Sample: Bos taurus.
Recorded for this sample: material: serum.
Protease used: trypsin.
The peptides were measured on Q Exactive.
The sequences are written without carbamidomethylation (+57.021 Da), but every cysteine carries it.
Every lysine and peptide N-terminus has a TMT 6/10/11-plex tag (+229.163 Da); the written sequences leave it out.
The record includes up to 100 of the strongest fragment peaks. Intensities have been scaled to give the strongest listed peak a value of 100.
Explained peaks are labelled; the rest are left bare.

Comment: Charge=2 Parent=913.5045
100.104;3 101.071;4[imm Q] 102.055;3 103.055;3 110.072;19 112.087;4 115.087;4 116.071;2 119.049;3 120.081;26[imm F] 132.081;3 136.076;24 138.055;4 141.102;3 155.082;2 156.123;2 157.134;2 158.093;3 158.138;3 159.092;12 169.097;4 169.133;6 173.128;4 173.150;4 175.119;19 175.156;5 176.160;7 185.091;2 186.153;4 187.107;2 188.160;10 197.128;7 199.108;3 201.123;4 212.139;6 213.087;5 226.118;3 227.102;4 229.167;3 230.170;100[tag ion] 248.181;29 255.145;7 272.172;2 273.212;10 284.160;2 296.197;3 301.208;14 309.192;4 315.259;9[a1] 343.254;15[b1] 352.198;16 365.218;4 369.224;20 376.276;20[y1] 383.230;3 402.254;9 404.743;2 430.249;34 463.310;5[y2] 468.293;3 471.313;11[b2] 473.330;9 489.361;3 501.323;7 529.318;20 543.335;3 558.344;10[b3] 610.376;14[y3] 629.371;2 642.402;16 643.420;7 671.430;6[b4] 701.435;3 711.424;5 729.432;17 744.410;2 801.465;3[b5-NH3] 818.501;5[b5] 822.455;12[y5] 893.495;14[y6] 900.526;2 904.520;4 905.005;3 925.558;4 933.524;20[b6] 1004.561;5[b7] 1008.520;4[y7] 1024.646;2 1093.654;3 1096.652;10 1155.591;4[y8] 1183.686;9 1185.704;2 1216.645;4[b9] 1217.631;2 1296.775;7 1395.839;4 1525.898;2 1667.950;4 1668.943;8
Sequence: LQSLFDAPDFSK
Match confidence: confident
PTMs: only the fixed ones
Elemental formula: C79[13C]8H134N16[15N]2O24
Precursor mass error: -4.5 ppm
Intensity explained: 36%
Bond coverage: 10 of 11
From protein: Pigment epithelium-derived factor (SERPINF1, Q95121)
Residues: 332-343
Organism: Bos taurus
Precursor neutral mass: 1824.994 Da
Likely co-fragmented peptide: AEVLSPVVSVFVPPR (2+), giving 175.119 [y1]; 272.172 [y2]; 369.224 [y3]; 430.249 [b2]; 468.293 [y4]; 529.318 [b3]; 642.402 [b4]; 729.432 [b5]; 900.526 [y8]; 925.558 [b7]; 1096.652 [y10]; 1183.686 [y11]; 1296.775 [y12]; 1395.839 [y13]